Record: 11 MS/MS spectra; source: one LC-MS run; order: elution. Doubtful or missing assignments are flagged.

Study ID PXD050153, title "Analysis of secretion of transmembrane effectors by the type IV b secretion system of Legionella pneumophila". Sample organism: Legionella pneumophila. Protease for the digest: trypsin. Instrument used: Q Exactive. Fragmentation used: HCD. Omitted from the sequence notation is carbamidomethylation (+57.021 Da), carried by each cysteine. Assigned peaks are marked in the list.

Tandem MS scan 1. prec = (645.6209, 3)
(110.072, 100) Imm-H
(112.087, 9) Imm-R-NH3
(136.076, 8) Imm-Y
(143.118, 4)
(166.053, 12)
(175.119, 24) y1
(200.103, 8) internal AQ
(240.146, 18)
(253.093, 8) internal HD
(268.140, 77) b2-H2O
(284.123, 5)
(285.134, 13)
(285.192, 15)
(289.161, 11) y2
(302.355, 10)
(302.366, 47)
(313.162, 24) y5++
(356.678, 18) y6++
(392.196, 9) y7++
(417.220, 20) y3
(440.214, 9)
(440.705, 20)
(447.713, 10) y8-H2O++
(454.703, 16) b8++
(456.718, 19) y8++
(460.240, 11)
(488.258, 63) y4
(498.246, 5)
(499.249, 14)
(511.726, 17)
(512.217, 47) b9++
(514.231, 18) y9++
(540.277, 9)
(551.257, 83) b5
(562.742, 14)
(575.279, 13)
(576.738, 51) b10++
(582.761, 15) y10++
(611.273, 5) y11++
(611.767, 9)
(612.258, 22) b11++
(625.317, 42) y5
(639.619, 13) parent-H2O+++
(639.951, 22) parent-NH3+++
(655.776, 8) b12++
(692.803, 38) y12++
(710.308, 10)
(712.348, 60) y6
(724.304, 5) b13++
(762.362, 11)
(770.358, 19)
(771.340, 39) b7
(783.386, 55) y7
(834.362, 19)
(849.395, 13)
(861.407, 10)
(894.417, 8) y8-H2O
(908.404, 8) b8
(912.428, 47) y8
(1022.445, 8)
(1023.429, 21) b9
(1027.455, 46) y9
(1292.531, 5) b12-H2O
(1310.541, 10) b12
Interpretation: ERPAN(-nh3)YGHDEASHAQNR (0.70)

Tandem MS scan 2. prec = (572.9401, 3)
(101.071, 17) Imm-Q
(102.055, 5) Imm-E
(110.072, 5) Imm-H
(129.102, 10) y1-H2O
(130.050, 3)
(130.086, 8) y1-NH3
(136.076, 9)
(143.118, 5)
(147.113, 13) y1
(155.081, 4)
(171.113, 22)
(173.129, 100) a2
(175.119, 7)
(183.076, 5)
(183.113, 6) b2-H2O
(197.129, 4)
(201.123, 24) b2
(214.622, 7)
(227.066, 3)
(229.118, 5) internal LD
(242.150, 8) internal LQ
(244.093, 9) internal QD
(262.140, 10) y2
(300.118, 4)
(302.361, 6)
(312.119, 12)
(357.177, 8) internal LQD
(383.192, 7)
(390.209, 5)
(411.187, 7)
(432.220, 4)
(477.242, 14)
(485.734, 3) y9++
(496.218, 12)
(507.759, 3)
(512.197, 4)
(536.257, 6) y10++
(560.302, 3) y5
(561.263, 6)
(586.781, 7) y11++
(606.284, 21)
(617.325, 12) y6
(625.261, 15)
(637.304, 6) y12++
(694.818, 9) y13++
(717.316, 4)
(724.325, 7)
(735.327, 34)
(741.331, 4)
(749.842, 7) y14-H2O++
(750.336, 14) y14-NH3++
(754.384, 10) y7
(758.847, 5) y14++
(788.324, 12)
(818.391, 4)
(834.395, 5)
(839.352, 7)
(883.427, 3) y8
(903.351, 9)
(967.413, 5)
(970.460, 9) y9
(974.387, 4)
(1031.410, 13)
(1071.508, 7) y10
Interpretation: SLQDTTTSEHGANLDK (0.99)
Matched intensity: 52%
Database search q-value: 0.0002
Protein match: Coiled-coil-containing protein (NCTC12000_01719, A0A378K4P8)
Protein's organism: Legionella pneumophila
Stretches of unproven order: S1-L2, A12-L14

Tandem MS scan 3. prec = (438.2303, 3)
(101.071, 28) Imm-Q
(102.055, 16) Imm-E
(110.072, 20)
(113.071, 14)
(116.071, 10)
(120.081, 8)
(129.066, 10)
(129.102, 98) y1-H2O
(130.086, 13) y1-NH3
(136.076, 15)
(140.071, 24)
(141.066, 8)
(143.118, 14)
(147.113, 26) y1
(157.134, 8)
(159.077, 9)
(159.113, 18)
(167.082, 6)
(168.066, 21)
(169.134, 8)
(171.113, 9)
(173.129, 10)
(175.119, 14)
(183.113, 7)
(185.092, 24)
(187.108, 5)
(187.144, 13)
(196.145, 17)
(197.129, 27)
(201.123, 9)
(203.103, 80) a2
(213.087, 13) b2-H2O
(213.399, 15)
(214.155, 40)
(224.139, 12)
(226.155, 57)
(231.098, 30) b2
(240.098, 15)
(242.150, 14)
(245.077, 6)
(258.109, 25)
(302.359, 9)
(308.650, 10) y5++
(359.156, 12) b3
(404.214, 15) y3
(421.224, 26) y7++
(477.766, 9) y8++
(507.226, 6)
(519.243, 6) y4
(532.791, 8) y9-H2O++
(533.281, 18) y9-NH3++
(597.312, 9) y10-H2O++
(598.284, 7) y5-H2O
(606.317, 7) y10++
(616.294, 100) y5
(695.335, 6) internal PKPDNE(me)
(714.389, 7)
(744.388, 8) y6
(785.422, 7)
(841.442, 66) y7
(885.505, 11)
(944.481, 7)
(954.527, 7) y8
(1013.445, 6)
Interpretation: TEQLPKPDNE(me)K (0.85)
Matched intensity: 52%
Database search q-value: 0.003
Stretches of unproven order: N9-E10

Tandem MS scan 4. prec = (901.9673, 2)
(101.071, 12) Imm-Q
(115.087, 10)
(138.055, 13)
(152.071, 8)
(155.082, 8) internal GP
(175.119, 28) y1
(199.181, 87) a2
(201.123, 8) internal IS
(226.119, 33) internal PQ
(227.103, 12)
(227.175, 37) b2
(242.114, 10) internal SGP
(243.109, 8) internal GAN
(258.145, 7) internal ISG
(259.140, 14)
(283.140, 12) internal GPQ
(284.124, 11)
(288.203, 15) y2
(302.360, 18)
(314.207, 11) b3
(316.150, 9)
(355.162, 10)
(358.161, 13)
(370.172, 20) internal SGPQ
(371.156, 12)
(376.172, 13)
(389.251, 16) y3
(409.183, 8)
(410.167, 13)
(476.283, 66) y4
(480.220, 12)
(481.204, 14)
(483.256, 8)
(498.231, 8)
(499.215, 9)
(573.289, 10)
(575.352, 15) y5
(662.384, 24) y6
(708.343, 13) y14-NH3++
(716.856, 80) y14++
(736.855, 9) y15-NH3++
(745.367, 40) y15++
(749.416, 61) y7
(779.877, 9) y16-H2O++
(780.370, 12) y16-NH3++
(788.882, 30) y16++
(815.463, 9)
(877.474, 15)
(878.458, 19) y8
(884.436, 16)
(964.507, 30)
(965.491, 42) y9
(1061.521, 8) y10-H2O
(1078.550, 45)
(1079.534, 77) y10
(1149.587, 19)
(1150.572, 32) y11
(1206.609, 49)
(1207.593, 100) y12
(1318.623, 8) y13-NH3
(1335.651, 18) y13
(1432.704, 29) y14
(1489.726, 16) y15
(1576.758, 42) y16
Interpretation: IISGPQGANSQ(deam)SSVSTLR (0.40) or IISGPQ(deam)GANSQSSVSTLR (0.40) or IISGPQGAN(deam)SQSSVSTLR (0.15)
The fragments leave the site open.
Protein match: Tol-Pal system protein TolB (tolB, Q5ZV69)
Protein's organism: Legionella pneumophila

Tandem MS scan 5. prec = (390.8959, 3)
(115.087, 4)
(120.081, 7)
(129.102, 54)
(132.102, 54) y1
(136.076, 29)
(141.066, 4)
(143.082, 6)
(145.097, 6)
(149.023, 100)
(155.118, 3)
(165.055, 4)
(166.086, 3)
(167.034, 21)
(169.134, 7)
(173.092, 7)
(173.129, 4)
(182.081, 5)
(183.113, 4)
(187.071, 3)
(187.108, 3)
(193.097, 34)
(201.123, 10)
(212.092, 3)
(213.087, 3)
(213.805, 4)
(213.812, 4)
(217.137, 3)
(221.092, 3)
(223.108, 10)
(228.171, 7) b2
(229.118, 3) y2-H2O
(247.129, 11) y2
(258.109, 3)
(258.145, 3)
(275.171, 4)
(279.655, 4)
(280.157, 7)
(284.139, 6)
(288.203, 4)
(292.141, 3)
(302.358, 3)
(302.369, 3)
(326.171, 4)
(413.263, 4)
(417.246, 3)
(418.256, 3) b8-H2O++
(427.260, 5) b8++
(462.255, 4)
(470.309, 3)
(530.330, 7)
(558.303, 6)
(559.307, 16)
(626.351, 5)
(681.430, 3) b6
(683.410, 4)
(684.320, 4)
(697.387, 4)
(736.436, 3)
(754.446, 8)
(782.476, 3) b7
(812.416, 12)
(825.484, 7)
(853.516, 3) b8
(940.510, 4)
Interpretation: VKKPDLTAADL (0.99)
Matched intensity: 16%
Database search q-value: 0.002
Protein match: Large ribosomal subunit protein uL11 (rplK, Q5ZYQ4)
Protein's organism: Legionella pneumophila
Stretches of unproven order: V1-K2, K3-L6

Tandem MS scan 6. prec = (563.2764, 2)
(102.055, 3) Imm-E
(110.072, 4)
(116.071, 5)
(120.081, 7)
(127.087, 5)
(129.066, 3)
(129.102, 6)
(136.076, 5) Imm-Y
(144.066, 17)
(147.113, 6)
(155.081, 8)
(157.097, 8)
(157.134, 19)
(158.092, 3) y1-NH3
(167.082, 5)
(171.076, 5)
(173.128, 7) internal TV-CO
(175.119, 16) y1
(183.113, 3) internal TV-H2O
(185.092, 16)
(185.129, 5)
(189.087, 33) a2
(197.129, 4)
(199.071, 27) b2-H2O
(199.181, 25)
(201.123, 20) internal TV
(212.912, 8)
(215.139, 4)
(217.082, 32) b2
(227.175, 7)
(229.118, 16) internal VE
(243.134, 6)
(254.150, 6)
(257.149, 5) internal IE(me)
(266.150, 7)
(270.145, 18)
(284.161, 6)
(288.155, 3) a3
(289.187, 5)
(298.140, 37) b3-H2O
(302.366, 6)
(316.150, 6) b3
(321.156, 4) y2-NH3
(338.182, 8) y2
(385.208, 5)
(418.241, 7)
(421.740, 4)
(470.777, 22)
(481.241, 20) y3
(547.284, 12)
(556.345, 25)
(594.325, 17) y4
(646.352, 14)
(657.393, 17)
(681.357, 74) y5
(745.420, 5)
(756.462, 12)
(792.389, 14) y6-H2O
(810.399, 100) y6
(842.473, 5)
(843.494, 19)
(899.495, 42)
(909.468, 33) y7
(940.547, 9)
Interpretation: DTVESIE(me)YR (0.45) or DTVESLE(me)YR (0.45)
Leucine and isoleucine cannot be told apart here.

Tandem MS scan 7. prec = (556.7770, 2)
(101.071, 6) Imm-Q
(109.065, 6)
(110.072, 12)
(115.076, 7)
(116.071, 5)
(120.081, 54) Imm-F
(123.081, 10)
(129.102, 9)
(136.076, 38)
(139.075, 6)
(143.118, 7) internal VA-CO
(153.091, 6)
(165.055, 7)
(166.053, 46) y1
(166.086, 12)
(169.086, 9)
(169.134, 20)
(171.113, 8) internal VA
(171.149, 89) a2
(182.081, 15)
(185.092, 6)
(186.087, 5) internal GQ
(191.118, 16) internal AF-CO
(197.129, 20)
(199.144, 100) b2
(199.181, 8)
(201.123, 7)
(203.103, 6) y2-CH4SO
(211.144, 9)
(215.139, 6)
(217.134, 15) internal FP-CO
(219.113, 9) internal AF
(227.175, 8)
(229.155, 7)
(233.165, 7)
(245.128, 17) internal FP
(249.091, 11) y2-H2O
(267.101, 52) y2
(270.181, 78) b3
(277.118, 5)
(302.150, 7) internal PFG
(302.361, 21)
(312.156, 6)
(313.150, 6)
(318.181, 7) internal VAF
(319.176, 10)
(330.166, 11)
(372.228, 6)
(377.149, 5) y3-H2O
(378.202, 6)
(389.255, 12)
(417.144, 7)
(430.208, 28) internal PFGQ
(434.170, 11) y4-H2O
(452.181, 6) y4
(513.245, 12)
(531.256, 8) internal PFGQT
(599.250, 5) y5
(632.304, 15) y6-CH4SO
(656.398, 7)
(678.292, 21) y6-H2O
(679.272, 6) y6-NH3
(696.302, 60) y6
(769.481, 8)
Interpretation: VVAFPFGQTM(ox) (0.99)
Matched intensity: 66%
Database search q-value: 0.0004
Stretches of unproven order: G7-Q8

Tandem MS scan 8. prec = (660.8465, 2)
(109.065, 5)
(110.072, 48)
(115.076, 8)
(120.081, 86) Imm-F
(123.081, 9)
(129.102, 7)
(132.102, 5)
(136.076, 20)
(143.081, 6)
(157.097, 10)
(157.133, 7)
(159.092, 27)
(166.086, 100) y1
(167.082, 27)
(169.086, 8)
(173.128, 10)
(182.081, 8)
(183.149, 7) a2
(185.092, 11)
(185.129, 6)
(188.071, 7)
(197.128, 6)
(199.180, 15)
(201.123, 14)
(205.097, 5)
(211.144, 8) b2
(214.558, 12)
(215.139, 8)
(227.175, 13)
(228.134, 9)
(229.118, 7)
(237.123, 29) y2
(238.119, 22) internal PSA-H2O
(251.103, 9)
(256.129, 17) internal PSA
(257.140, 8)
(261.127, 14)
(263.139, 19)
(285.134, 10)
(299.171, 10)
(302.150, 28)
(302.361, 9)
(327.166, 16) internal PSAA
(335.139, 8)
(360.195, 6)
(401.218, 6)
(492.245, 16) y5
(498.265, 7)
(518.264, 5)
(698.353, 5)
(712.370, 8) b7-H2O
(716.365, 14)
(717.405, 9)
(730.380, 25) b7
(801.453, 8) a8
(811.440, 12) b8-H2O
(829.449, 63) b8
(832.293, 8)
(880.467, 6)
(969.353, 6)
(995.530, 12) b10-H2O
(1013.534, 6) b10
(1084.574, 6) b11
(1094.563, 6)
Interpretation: IPTIGTM(ox)VPSAAF (0.99)
Matched intensity: 46%
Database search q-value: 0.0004
Stretches of unproven order: I1-P2, T3-M7, P9-S10

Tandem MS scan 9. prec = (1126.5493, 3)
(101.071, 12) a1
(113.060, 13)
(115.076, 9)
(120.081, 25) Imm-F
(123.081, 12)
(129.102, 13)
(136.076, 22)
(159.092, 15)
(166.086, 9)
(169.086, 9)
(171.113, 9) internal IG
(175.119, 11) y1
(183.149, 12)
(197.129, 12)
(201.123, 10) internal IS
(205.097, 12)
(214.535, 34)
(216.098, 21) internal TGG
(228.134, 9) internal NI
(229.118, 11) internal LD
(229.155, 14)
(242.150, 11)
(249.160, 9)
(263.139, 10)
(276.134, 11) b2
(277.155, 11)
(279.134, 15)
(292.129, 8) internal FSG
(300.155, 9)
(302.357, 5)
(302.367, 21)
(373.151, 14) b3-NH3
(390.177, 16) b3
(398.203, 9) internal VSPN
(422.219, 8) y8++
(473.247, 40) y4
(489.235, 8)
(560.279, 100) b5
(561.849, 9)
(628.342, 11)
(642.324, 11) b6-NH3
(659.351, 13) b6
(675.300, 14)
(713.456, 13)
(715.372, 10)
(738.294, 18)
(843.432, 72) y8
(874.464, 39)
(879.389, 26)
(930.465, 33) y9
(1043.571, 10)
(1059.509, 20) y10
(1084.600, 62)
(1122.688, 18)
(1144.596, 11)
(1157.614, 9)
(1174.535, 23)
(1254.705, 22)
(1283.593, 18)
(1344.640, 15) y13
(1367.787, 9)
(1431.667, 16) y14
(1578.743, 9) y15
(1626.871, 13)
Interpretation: QFNIGVQN(deam)TGGGPISNLTFSGLDESPSVSPNSR (0.30) or QFNIGVQNTGGGPISN(deam)LTFSGLDESPSVSPNSR (0.30) or QFN(deam)IGVQNTGGGPISNLTFSGLDESPSVSPNSR (0.10) or QFNIGVQ(deam)NTGGGPISNLTFSGLDESPSVSPNSR (0.10)
Protein match: Tol-Pal system protein TolB (tolB, Q5ZV69)
Protein's organism: Legionella pneumophila

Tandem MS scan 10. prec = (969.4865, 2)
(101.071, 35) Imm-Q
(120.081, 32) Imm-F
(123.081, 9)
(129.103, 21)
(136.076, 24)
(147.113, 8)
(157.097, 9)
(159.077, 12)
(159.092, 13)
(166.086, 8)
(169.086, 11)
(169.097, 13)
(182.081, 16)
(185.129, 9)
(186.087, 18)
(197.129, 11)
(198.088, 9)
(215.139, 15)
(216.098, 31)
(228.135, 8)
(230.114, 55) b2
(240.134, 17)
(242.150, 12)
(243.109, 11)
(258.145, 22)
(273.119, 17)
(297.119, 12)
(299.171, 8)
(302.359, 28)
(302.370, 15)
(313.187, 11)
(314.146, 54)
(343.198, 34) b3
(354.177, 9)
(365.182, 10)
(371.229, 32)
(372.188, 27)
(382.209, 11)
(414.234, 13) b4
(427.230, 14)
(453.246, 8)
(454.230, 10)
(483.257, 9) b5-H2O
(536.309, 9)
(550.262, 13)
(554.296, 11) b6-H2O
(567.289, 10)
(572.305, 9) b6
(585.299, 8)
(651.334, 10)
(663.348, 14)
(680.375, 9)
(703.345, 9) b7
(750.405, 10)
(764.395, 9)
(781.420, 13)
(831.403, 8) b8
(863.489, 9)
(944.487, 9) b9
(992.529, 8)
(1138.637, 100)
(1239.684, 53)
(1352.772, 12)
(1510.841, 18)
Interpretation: TQLASAMQLN(deam)GFVVNTGVS (0.60) or TQLASAMQLNGFVVN(deam)TGVS (0.15)

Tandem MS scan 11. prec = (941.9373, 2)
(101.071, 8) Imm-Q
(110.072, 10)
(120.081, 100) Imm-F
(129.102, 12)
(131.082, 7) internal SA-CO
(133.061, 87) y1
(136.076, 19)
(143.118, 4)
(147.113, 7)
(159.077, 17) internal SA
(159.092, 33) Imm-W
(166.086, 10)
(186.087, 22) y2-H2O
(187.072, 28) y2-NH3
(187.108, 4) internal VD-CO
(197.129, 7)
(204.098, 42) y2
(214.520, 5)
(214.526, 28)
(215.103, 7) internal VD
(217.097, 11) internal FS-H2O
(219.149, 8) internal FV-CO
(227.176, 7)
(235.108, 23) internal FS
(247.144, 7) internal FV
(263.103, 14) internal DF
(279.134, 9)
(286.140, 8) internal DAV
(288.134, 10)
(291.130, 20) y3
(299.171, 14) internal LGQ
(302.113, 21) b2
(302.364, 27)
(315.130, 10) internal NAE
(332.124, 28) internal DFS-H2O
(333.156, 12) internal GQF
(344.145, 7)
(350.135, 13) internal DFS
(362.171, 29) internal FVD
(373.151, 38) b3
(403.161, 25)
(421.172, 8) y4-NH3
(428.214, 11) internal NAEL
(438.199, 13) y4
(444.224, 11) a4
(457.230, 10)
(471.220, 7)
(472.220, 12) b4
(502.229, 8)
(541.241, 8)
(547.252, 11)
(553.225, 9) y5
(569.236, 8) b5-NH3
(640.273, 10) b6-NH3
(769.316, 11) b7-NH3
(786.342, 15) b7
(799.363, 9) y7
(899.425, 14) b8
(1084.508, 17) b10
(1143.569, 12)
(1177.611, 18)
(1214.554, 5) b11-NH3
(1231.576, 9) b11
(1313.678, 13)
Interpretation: WDAVNAELGQFVDFSAN (0.99)
Matched intensity: 74%
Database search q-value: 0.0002
Stretches of unproven order: W1-D2, N5-E7, G9-Q10